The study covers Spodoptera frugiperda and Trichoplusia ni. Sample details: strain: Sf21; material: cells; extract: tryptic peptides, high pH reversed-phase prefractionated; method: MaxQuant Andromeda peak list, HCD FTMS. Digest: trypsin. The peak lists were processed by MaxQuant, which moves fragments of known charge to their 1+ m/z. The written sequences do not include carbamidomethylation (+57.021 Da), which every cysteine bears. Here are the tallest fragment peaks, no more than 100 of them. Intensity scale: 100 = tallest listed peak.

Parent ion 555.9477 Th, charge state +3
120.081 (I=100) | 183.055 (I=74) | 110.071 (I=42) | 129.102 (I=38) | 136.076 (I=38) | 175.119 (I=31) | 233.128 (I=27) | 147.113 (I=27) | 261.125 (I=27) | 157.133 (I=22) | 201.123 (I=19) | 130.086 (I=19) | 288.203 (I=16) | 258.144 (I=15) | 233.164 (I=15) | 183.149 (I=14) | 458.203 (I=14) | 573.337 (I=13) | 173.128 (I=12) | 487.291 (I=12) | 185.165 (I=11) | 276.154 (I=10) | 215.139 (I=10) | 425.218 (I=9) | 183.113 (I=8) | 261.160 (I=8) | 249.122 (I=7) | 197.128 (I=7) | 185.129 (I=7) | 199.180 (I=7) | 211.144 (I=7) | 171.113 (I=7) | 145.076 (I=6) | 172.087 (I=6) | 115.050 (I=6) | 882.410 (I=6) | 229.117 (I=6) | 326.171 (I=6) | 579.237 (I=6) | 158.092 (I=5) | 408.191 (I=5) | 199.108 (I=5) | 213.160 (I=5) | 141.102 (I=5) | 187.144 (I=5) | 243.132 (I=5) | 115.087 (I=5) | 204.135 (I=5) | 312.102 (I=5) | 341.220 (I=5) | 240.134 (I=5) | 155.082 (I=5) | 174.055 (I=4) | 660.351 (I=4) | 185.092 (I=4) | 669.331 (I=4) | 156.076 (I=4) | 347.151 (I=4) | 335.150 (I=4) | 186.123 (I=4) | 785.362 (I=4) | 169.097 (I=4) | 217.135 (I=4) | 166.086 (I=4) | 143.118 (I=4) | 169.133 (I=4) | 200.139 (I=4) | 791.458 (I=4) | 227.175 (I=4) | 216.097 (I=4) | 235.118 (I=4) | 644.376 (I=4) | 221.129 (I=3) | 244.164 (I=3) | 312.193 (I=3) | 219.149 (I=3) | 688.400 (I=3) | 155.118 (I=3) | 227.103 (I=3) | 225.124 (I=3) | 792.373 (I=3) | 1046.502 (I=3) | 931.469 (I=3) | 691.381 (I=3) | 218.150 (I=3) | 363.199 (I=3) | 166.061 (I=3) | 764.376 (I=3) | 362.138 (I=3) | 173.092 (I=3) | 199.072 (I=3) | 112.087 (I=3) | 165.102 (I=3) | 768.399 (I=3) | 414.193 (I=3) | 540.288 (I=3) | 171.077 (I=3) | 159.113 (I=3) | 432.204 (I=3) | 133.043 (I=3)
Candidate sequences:
1) IFIVM(ox)DYVEHDLR, probability 0.99
Formula: C76H116N18O22S | Matched intensity: 29% | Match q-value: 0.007 | Order not fixed by the main ion series: I1-F2, I3-D6, H10-D11
Peak labels: 175.119 -> y1+; 288.203 -> y2+; 540.288 -> y4+; 669.331 -> y5+; 768.399 -> y6+; 931.469 -> y7+; 261.160 -> b2+; 158.092 -> y1-NH3+; 233.164 -> a2+; 362.138 -> int VM(ox)D; 110.071 -> immonium H; 112.087 -> immonium R-NH3; 120.081 -> immonium F; 136.076 -> immonium Y